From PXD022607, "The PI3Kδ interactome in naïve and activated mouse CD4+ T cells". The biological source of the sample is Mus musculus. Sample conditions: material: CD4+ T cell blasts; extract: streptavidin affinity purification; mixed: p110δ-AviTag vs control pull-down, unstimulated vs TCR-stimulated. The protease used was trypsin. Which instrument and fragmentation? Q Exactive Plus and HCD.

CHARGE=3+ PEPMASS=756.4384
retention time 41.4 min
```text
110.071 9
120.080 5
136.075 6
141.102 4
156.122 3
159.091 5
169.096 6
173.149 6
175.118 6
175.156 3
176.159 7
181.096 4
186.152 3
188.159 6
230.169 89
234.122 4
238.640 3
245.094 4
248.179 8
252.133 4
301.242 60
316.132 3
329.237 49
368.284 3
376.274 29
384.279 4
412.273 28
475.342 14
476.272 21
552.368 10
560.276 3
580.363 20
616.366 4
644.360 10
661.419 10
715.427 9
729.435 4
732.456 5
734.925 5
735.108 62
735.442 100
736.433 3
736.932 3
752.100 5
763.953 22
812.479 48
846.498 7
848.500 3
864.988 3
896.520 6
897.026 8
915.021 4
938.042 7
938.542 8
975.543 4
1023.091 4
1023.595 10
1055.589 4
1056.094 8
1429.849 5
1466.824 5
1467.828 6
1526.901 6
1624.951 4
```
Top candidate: [+229.1629]-VM[+15.9949]PAPPPK[+229.1629]ENAWVK[+229.1629]
Certainty: confident
Close rivals: none
Elemental formula: C97[13C]12H174N21[15N]3O25S; Calculated monoisotopic mass: 2266.3116 Da; Precursor error: -8.0 ppm; Protein: Eukaryotic translation initiation factor 4B (Eif4b, Q8BGD9); Location: 473-486; Protein's organism: Mus musculus; Order not fixed by the main ion series: P3-A4, P7-K8
Fragment assignments:
mz,ion
159.091,W immonium
230.169,cleaved tag
301.242,a1
316.132,int(M[+15.9949]PA)
329.237,b1
376.274,y1
412.273,b2-CH4SO
475.342,y2
476.272,b2
552.368,int(PPK[+229.1629])
580.363,b4-CH4SO
616.366,a4
644.360,b4
661.419,y3
715.427,y8²⁺
732.456,y4
735.108,precursor-CH4SO³⁺
735.442,precursor-CH4SO³⁺ 13C
763.953,y9²⁺
812.479,y10²⁺
846.498,y5
896.520,y12²⁺
897.026,y12²⁺ 13C
975.543,y6
1429.849,y8
1526.901,y9